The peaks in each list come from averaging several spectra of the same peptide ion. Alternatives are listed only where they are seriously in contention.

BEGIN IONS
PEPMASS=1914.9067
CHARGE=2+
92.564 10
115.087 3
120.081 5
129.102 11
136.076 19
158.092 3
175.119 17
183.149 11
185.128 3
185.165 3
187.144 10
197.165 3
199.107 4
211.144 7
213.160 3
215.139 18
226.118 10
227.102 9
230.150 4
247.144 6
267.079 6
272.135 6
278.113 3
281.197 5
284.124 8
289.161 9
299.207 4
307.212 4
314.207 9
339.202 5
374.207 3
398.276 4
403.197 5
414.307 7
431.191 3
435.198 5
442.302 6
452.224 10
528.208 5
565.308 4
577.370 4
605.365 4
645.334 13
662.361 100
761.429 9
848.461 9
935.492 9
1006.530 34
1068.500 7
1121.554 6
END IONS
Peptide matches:
1. KTLVYCSEGSPEGFNPQLFTSGTTYDASSVPLYNR	highly likely
Mods: none | Theoretical neutral mass: 3827.7989 Da | Intensity explained: 87% | Source protein: Dipeptide-binding protein (dppA, P23847) | Protein positions: 29-63 | Order not shown by the fragments: K1-T2, L3-V4, C6-S10, P11-Y25
Peaks accounted for: 175.119 y(1), 289.161 y(2), 452.224 y(3), 565.308 y(4), 662.361 y(5), 761.429 y(6), 848.461 y(7), 935.492 y(8), 1006.530 y(9), 1121.554 y(10), 230.150 b(2), 442.302 b(4), 605.365 b(5), 1068.500 b(10), 158.092 y(1)-NH3, 272.135 y(2)-NH3, 435.198 y(3)-NH3, 645.334 y(5)-NH3, 414.307 a(4), 577.370 a(5), 183.149 int(PL-CO), 185.165 int(LV-CO), 187.144 int(TL-CO), 199.107 int(PE-CO), 211.144 int(PL), 213.160 int(LV), 215.139 int(TL), 226.118 int(PQ), 227.102 int(PE), 267.079 int(YC), 278.113 int(YN), 284.124 int(PEG), 314.207 int(TLV), 339.202 int(PQL), 374.207 int(PLY), 431.191 int(PEGF), 120.081 F immonium, 136.076 Y immonium

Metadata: Organism(s): Escherichia coli. The method of fragmentation was HCD.